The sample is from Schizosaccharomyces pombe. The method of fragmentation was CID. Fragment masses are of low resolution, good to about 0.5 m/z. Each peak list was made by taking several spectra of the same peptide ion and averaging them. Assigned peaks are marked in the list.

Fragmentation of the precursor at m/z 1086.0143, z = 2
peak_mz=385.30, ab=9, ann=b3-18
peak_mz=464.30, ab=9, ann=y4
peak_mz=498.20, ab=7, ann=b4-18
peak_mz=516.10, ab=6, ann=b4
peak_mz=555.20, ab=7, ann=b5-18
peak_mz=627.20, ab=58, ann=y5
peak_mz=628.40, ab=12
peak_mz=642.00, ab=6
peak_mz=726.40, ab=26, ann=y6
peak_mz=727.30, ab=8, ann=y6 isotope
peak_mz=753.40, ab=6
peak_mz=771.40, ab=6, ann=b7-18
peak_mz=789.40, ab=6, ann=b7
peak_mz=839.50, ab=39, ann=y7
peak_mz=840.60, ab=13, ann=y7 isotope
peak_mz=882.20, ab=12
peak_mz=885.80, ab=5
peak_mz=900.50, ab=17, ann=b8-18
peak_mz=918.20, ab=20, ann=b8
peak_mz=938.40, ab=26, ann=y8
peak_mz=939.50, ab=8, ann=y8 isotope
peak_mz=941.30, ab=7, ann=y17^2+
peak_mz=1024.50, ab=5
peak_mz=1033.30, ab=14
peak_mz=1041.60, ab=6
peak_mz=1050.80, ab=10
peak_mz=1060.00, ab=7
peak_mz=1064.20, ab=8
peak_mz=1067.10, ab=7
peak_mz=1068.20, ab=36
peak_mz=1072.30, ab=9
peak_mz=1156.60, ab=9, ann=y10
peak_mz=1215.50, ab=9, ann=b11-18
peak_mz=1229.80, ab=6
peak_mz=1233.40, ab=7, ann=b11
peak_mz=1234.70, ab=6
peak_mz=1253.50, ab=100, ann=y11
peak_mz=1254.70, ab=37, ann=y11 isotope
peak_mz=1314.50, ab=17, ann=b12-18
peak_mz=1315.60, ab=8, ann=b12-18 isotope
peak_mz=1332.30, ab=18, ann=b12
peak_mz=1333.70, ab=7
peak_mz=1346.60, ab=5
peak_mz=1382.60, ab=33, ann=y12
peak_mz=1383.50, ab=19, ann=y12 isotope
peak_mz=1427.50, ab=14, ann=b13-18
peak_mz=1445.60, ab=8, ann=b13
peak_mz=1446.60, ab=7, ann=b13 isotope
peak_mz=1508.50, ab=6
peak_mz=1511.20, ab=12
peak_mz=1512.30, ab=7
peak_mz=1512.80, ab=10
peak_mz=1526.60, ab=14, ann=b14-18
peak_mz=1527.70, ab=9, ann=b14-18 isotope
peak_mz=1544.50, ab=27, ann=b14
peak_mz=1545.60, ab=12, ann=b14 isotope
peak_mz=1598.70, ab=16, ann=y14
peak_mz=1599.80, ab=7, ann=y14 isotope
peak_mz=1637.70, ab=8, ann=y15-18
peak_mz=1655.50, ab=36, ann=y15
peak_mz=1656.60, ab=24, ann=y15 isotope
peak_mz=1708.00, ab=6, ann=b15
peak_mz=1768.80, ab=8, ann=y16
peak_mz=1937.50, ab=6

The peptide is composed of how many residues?
The peptide has 19 residues.

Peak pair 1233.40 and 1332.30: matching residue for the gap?
Taking the difference yields 98.90, in agreement with valine (V), residue mass 99.07.

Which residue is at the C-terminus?
K (lysine).

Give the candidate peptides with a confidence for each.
{"EC(cam)LLGSEEPAFVLVYDDSK": "secure"}

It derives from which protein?
Twinfilin (twf1, O94399), residues 59 to 77.

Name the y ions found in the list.
y4, y5, y6, y7, y8, y10, y11, y12, y14, y15, y16 and y17.

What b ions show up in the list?
b4, b7, b8, b11, b12, b13, b14 and b15.

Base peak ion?
m/z 1253.50 is labelled y11, which refers to the last 11 residues (PAFVLVYDDSK), charge 1+.